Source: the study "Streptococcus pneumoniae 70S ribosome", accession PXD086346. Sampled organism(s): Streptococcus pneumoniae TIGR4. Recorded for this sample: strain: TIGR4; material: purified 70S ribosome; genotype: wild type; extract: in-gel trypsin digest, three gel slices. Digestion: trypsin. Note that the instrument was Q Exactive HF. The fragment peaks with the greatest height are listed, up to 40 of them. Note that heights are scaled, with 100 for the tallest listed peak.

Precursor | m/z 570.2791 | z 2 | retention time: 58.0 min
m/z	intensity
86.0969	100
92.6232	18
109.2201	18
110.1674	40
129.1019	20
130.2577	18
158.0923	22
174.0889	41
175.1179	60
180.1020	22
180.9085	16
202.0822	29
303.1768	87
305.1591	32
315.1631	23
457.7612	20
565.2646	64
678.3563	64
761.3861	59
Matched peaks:
175.12: y1 +R
303.18: y3 +GA
565.26: y5 +FD
678.36: y6 +L
202.08: b2 +NS
315.16: b3 +I
158.09: y1-NH3
761.39: y7-CH4SO
174.09: a2
86.10: Imm-L/I
Peptide matches:
  NSIM[Oxidation]LFDGAR - 0.50
  NSIM[Oxidation]IFDGAR - 0.50